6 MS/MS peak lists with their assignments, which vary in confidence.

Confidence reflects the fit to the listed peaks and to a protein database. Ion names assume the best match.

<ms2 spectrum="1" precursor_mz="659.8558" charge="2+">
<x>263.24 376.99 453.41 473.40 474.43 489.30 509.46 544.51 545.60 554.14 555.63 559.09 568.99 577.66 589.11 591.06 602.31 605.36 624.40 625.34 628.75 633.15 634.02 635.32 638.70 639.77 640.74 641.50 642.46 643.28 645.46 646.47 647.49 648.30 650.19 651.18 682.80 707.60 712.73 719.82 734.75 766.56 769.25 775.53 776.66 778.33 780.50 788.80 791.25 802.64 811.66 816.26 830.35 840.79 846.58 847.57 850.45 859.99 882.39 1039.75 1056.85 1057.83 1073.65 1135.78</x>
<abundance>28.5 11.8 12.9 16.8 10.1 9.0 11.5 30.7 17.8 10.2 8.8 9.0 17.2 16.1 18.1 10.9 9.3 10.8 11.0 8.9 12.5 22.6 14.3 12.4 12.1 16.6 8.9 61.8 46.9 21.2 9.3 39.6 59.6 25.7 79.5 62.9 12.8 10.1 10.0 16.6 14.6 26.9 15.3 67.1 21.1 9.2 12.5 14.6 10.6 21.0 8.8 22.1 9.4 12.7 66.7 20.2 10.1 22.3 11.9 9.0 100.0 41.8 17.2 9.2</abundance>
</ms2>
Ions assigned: none made
Likeliest peptide: unassigned

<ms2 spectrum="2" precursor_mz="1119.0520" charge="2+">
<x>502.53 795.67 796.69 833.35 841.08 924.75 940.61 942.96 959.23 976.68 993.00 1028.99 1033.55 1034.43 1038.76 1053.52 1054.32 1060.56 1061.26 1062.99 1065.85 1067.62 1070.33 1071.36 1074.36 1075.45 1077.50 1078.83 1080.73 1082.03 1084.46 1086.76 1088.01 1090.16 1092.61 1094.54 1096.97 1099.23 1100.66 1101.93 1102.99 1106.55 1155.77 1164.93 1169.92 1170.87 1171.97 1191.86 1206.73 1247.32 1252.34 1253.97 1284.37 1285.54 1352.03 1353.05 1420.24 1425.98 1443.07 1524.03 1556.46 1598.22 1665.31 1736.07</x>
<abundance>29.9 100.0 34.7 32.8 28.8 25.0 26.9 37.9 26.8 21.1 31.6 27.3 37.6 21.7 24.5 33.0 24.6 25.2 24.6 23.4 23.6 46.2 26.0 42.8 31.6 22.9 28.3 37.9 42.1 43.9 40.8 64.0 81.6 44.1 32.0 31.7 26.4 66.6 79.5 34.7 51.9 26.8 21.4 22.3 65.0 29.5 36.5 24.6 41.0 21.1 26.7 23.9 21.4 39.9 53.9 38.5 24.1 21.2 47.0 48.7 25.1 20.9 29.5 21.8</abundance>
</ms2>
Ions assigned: none made
Likeliest peptide: unidentified

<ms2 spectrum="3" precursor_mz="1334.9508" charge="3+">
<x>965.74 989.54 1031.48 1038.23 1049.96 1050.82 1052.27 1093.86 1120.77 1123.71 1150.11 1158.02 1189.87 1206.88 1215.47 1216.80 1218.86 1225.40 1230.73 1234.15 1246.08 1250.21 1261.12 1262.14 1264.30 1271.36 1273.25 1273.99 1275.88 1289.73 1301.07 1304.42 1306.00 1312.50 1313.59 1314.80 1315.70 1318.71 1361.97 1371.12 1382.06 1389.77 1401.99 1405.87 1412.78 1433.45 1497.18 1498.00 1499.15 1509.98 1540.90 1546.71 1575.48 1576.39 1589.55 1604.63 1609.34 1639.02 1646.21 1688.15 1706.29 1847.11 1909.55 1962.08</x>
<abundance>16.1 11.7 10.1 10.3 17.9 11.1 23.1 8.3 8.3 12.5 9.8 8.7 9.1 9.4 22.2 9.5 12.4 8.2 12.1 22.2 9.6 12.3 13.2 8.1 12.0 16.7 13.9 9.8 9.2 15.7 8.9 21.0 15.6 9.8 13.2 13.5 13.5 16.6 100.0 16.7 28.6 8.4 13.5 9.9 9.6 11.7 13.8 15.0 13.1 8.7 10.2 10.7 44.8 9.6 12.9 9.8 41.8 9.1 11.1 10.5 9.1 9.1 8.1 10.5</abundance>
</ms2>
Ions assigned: none made
Likeliest peptide: unknown

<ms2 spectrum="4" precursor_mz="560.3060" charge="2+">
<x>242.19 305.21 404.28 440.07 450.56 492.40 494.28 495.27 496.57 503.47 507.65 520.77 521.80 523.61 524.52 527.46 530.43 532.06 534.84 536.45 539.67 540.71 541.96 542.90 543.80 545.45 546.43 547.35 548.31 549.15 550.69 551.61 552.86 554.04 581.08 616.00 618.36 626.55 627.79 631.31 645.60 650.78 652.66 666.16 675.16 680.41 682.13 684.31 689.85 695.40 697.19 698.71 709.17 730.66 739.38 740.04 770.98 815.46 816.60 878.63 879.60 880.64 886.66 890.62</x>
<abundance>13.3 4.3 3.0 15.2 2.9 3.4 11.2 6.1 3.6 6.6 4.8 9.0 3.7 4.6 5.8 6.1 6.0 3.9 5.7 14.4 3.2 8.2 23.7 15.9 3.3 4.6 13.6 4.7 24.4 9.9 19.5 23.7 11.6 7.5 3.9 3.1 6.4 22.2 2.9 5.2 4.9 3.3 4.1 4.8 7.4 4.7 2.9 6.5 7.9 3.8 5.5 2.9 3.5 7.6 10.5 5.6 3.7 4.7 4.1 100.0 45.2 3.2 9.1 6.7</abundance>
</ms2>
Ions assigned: 878.63 (y8) | 879.60 (y8 isotope) | 551.61 (p-H2O^2) | 626.55 (b6) | 440.07 (b4 or y8^2) | 242.19 (b2) | 494.28 (y4) | 680.41 (y6)
Likeliest peptide: LKPTADPSYK
Posterior probability: 0.35

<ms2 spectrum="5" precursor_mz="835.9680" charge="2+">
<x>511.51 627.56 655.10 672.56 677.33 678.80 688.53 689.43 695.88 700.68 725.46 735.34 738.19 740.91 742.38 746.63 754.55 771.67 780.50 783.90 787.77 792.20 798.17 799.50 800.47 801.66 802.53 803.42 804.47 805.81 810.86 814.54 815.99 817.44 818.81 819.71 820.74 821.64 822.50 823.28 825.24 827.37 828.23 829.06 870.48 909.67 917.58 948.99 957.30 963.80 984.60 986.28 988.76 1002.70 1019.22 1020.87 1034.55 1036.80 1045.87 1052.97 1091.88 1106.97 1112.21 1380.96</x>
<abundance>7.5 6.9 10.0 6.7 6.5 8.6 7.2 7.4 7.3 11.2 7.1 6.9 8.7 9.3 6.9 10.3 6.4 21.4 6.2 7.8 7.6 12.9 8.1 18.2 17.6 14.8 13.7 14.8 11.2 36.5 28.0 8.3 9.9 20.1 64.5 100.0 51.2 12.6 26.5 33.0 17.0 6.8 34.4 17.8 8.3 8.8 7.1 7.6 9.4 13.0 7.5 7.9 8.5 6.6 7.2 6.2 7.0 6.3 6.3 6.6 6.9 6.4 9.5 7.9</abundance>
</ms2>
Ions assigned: none made
Likeliest peptide: unassigned

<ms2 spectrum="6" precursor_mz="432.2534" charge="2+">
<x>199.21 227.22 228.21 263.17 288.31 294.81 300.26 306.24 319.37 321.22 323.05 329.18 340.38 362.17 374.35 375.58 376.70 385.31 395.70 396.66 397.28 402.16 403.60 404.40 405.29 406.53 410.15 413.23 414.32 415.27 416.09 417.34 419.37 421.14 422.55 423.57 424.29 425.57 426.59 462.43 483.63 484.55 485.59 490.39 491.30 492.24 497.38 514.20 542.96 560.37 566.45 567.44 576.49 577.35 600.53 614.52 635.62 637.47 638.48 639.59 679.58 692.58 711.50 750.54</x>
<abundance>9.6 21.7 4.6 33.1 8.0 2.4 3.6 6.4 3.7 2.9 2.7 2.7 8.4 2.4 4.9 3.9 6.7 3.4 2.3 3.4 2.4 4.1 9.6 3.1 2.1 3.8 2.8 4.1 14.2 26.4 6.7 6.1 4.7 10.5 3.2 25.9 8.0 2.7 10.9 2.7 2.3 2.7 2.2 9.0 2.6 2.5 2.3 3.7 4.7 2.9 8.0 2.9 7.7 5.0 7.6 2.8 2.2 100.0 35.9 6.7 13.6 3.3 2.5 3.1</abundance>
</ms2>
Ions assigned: 637.47 (y5) | 638.48 (y5 isotope) | 423.57 (p-H2O^2) | 227.22 (b2) | 199.21 (a2) | 490.39 (y4) | 288.31 (y2) | 576.49 (b5) | 374.35 (b3) | 385.31 (y3-H2O) | 750.54 (y6) | 491.30 (y4 isotope)
Likeliest peptide: LLFSDIR
Posterior probability: 0.65

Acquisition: The material is from Selaginella moellendorffii. Proteins were cut into peptides with trypsin. Which instrument? Orbitrap Fusion Lumos. Expect fragment mass errors of up to 0.5 m/z.